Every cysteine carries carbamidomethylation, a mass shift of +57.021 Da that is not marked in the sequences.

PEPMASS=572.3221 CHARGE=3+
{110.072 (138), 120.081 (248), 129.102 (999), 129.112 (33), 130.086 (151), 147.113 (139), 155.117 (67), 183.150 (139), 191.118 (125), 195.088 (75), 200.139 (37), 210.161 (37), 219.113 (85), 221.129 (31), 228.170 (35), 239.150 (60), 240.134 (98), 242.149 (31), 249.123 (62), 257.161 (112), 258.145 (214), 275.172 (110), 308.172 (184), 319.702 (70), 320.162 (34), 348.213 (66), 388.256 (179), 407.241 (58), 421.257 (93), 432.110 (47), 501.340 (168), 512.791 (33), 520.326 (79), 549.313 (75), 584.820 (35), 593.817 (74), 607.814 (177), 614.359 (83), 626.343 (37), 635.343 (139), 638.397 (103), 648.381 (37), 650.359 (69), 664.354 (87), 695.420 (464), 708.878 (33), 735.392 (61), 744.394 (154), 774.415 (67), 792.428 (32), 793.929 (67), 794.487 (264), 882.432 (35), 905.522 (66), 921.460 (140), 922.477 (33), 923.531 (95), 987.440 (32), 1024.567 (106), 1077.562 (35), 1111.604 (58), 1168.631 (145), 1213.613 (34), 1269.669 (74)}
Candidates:
1. KVAFTGSTEVGHLIQK (0.99)
Modified residues: none | Elemental formula: C77H127N21O23 | Calculated mass: 1713.9414 Da | Error: +1.8 ppm | From protein: Aldehyde dehydrogenase X, mitochondrial (ALDH1B1, P30837) | Position in protein: 257-272
Assigned peaks:
{110.072 (138) imm(H), 120.081 (248) imm(F), 129.102 (999) y1-H2O, 129.112 (33) ?, 130.086 (151) y1-NH3, 147.113 (139) y1, 155.117 (67) ?, 183.150 (139) ?, 191.118 (125) AF-CO internal, 195.088 (75) GH internal, 200.139 (37) ?, 210.161 (37) b2-H2O, 219.113 (85) AF internal, 221.129 (31) FT-CO internal, 228.170 (35) b2, 239.150 (60) ?, 240.134 (98) ?, 242.149 (31) IQ internal, 249.123 (62) FT internal, 257.161 (112) y2-H2O, 258.145 (214) y2-NH3, 275.172 (110) y2, 308.172 (184) GHL internal, 319.702 (70) y5²⁺, 320.162 (34) AFT internal, 348.213 (66) y6²⁺, 388.256 (179) y3, 407.241 (58) VGHL internal, 421.257 (93) GHLI internal, 432.110 (47) ?, 501.340 (168) y4, 512.791 (33) y9²⁺, 520.326 (79) ?, 549.313 (75) ?, 584.820 (35) y11²⁺, 593.817 (74) ?, 607.814 (177) b12²⁺, 614.359 (83) ?, 626.343 (37) y12-H2O²⁺, 635.343 (139) y12²⁺, 638.397 (103) y5, 648.381 (37) ?, 650.359 (69) ?, 664.354 (87) b13²⁺, 695.420 (464) y6, 708.878 (33) y13²⁺, 735.392 (61) y14-H2O²⁺, 744.394 (154) y14²⁺, 774.415 (67) b8-H2O, 792.428 (32) b8, 793.929 (67) y15²⁺, 794.487 (264) y7, 882.432 (35) ?, 905.522 (66) y8-H2O, 921.460 (140) b9, 922.477 (33) ?, 923.531 (95) y8, 987.440 (32) ?, 1024.567 (106) y9, 1077.562 (35) b11, 1111.604 (58) y10, 1168.631 (145) y11, 1213.613 (34) ?, 1269.669 (74) y12}

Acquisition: The specimen is from Homo sapiens. Fragmentation type: HCD.